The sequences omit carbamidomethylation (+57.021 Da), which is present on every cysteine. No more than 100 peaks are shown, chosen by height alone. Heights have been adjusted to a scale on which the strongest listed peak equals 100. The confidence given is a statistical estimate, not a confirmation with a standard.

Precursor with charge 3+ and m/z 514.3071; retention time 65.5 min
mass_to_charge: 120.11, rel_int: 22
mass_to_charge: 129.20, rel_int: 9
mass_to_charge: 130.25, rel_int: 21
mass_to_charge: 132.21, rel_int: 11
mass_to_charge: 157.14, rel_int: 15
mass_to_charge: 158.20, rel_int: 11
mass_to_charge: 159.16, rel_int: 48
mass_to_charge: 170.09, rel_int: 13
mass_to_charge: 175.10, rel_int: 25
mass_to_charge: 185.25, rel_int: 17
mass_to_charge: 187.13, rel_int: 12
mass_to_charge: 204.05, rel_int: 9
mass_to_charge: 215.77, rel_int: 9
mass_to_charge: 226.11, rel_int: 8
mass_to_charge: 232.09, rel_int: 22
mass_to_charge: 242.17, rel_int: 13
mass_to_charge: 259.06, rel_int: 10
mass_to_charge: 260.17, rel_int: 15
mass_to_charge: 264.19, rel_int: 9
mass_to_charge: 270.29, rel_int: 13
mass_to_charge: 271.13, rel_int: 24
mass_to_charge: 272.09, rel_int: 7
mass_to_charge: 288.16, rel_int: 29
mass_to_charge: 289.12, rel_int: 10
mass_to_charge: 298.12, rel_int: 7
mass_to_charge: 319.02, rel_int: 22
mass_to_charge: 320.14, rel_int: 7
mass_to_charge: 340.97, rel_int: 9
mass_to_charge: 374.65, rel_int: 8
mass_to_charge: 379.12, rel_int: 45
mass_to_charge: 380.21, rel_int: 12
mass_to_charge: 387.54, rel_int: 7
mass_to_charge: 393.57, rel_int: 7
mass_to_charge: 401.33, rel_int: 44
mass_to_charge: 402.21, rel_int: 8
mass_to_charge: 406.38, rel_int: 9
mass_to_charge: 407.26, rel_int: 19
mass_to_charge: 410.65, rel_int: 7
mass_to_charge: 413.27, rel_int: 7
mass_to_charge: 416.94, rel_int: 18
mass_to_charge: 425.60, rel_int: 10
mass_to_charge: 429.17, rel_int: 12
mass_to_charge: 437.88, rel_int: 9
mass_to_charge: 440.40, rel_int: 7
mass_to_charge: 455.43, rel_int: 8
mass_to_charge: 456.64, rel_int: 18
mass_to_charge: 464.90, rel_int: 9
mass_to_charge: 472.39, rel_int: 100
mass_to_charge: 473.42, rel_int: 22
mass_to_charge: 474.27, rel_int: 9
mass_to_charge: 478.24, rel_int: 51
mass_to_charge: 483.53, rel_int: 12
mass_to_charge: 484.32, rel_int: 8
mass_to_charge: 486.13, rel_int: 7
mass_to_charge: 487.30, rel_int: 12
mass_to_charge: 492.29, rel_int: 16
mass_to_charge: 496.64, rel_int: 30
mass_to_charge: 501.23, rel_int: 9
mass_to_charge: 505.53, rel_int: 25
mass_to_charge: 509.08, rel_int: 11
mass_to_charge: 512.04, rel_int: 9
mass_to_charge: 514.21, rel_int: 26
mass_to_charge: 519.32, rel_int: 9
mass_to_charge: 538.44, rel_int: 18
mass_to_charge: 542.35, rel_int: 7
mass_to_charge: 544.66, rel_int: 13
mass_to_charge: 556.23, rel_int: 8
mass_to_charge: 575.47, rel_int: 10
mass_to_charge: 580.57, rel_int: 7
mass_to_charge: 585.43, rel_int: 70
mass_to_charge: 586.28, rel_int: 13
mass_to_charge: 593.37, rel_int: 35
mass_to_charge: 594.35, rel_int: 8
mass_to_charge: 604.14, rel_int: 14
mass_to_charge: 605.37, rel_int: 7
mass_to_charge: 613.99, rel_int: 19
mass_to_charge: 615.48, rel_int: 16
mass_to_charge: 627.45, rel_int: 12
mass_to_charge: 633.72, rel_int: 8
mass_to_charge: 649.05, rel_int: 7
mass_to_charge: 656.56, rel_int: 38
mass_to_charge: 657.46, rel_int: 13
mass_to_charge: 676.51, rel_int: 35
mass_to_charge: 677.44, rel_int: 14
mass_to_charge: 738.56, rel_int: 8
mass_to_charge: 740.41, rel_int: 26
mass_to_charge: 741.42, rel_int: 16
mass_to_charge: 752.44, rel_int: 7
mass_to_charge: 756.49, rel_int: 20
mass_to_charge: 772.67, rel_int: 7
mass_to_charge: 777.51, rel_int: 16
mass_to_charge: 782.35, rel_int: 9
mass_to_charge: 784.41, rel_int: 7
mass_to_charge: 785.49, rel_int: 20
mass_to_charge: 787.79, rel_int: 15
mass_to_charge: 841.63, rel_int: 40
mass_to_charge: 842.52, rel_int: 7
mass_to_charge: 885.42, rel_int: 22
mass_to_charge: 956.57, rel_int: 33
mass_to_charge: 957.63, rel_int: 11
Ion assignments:
y1: 175.10
y2: 288.16
y3: 401.33
y4: 472.39
y5: 585.43
y6: 656.56
y7: 785.49
b7: 756.49
b7(2+): 379.12
b8: 885.42
b9: 956.57
y1-18: 157.14
b2-17: 226.11
b6 or b12(2+): 627.45
y3 iso1: 402.21
y4 iso1: 473.42
y5 iso1: 586.28
y6 iso1: 657.46
b9 iso1: 957.63
Top candidate: NKVITAEEAIALIR
Confidence: confident, 99%
Modified residues: none
Calculated mass: 1539.8984 Da
Precursor error: +0.7 ppm
Matched intensity: 33%
Bonds covered: 7 of 13
Neutral mass: 1539.899 Da

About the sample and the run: Sample origin: Methylorubrum extorquens PA1. Conditions of this sample: strain: PA1; material: bacterial cells. The protein sample was treated with trypsin for digestion. Mass spectrometer Orbitrap Fusion, fragmentation HCD. MS2 resolution: low (0.5 m/z tolerance).